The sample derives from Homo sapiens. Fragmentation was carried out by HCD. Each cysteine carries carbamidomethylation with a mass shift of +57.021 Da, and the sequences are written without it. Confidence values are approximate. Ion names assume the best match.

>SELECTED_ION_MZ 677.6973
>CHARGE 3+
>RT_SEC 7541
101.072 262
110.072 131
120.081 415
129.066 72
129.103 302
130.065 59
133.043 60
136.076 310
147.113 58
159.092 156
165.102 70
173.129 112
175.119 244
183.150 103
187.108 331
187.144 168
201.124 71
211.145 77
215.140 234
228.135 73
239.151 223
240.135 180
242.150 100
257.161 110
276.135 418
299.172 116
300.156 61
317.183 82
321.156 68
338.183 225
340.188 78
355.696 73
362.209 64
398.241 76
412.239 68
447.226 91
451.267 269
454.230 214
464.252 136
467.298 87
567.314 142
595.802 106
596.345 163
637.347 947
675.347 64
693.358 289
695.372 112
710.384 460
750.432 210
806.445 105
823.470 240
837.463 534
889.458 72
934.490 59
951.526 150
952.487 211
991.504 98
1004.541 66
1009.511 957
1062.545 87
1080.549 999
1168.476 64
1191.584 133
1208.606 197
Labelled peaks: 101.07 imm Q | 129.07 internal AG | 136.08 imm Y | 159.09 imm W | 173.13 internal SI-CO | 175.12 y1 | 183.15 internal PL-CO | 201.12 internal SI | 211.15 internal PL | 228.14 internal NL | 239.15 b2-H2O | 240.14 b2-NH3 | 242.15 internal LQ | 257.16 b2 | 321.16 y2-NH3 | 338.18 y2 | 340.19 internal PLE | 355.70 b6 2+ | 412.24 b7 2+ | 451.27 y3 | 454.23 internal PLEN | 467.30 b4 | 567.31 internal PLENL | 595.80 y10-H2O 2+ | 596.35 b5 | 637.35 y4 | 693.36 b6-NH3 | 695.37 internal PLENLQ | 710.38 b6 | 750.43 y5 | 806.45 b7-NH3 | 823.47 b7 | 837.46 y6 | 951.53 b8 | 952.49 y7 | 991.50 y8-H2O | 1009.51 y8 | 1080.55 y9 | 1191.58 y10-NH3 | 1208.61 y10
ID: KQPLENLQAGDSIWIYR (confidence 99%)
Monoisotopic mass: 2030.0585 Da; Share of listed intensity explained: 74%; Bond coverage: 14 of 16; Protein match: Sciellin (SCEL, O95171); Location: 654-670; Protein's organism: Homo sapiens; Measured neutral mass: 2030.070 Da